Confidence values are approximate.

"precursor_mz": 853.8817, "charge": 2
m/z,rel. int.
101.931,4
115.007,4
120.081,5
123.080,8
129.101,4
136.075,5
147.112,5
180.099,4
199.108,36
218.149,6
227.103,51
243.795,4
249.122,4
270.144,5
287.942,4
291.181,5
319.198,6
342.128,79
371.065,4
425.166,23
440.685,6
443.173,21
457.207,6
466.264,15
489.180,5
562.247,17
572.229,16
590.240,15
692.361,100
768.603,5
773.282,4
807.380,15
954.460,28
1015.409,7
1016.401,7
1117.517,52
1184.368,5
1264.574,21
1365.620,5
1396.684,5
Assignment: PEDTFYFDPEFTAK - secure
PTMs: none
Theoretical neutral mass: 1705.7512 Da
Error: -1.4 ppm
Share of listed intensity explained: 87%
Cleavages seen: 11 of 13
Source protein: Ribosomal protein S6 kinase alpha-3 (RPS6KA3, P51812)
Precursor neutral mass: 1705.749 Da
Order not shown by the fragments: P1-E2, P9-E10
Annotation: imm(F) (120.081), y1-18 (129.101), imm(Y) (136.075), y1 (147.112), a2 (199.108), y2 (218.149), b2 (227.103), internal TF (249.122), y3 (319.198), b3 (342.128), b4-18 (425.166), b4 (443.173), y4 (466.264), a5 (562.247), b5-18 (572.229), b5 (590.240), y6 (692.361), y7 (807.380), y8 (954.460), b8 (1015.409), y9 (1117.517), y10 (1264.574), y11 (1365.620)

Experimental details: The sample was prepared from Homo sapiens. Sample details: extract: multidrug inhibitor bead kinase enrichment; method: 2 m monolithic silica-C18 column, Q Exactive. Proteins were cut into peptides with trypsin. The method of fragmentation was HCD.